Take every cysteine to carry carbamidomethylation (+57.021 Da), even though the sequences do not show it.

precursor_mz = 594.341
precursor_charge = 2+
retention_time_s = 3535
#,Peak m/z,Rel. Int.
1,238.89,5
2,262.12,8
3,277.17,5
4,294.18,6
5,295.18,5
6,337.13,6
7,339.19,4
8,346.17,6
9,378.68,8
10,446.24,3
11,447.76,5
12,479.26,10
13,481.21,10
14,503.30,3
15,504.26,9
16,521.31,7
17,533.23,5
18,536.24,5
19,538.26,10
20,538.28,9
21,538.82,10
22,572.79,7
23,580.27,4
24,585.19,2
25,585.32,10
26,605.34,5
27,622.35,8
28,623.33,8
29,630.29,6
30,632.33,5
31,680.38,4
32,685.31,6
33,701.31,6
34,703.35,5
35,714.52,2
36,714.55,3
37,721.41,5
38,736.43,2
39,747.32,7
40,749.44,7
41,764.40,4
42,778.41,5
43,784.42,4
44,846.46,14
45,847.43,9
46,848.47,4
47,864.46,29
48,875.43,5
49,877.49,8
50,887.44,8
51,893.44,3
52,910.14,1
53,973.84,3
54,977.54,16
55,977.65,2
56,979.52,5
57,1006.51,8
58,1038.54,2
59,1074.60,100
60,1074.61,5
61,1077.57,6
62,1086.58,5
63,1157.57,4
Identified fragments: 1074.60 is y9; 864.46 is y7; 977.54 is y8; 846.46 is y7-H2O; 847.43 is y7-NH3; 877.49 is b8-NH3; 622.35 is y5; 294.18 is y2; 680.38 is b6
Top hit: LPLQNNLTFK
Certainty: firm
Runners-up: nothing close
Modifications: none; Calculated mass: 1186.6710 Da; Share of listed intensity explained: 40%; Bond coverage: 6 of 9; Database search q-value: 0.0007; Protein: Acetyltransferase (GNAT) domain-containing protein (SAMN05444388_10760, A0A1M5QKG8); Protein positions: 110-119; Organism: Flavobacterium johnsoniae; Precursor neutral mass: 1186.667 Da

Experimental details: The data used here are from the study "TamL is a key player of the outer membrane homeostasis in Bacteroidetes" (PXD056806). Source species: Flavobacterium johnsoniae. Proteins were proteolysed with trypsin. Mass spectrometer used: timsTOF Pro.